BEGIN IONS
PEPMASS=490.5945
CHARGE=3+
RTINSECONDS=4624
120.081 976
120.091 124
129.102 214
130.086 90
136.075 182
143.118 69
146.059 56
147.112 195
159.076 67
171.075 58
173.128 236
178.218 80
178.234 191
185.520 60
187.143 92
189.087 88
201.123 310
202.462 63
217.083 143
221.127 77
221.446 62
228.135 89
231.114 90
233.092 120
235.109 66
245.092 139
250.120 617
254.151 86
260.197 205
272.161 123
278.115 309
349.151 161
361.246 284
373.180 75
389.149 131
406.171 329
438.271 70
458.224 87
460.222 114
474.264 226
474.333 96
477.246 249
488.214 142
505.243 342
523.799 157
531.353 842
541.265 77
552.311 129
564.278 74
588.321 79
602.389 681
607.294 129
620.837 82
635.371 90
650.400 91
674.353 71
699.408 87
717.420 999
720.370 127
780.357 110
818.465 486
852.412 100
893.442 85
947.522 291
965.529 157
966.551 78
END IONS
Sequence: NYAGVFTDAGLTLK - 99%
PTMs: none | Precursor mass error: +3.7 ppm | Explained intensity: 73% | Cleavages seen: 12 of 13 | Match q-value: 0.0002 | Protein's organism: Bos taurus | Precursor neutral mass: 1468.762 Da | Order not shown by the fragments: N1-Y2
Matched peaks: 717.42 [y7] | 120.08 [Imm-F] | 531.35 [y5] | 602.39 [y6] | 250.12 [a2] | 818.47 [y8] | 505.24 [b5] | 406.17 [b4] | 278.12 [b2] | 947.52 [y9-H2O] | 361.25 [y3] | 477.25 [a5] | 474.26 [y9-H2O 2+] | 129.10 [y1-H2O] | 260.20 [y2] | 147.11 [y1] | 136.08 [Imm-Y] | 349.15 [b3] | 965.53 [y9] | 523.80 [y10-H2O 2+] | 217.08 [int(TD)] | 488.21 [b5-NH3] | 389.15 [b4-NH3] | 552.31 [y11-H2O 2+] | 272.16 [int(GLT)] | 474.33 [y4] | 130.09 [y1-NH3] | 228.14 [int(AGV)] | 189.09 [int(TD-CO)] | 699.41 [y7-H2O] | 254.15 [int(GLT-H2O)] | 588.32 [y12-NH3 2+] | 235.11 [int(YA)]

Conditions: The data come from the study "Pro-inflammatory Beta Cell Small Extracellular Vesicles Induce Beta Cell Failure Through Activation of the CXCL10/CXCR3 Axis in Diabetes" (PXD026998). The sample was taken from Mus musculus. Recorded for this sample: strain: MIN6; material: small extracellular vesicles from beta cells. Peptides were produced with trypsin as the protease. Acquisition: HCD on Orbitrap Fusion Lumos.